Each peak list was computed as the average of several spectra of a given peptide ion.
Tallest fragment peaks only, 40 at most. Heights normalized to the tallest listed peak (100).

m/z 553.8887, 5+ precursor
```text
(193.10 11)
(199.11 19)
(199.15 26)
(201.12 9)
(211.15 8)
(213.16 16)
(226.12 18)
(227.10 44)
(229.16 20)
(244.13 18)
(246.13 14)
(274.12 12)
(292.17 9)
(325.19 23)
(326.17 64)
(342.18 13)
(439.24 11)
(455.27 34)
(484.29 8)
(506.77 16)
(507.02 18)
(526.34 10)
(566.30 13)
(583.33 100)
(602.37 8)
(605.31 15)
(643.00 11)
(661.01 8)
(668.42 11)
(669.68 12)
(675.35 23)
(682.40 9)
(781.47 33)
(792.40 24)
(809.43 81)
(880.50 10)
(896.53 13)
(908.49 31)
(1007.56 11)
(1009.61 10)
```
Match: LVSWYDNETGYSNKVLDLIAHISK [good]
Chemical formula: C126H193N31O39
Calculated monoisotopic mass: 2764.4072 Da
Cleavages seen: 5 of 23
Protein: Glyceraldehyde-3-phosphate dehydrogenase A (gapA, P0A9B2)
Organism: Escherichia coli
Peak assignments:
213.16  b2
484.29  y4
668.42  y6
896.53  y8
1009.61  y9

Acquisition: The analysed material came from Escherichia coli. MS/MS fragmentation: HCD.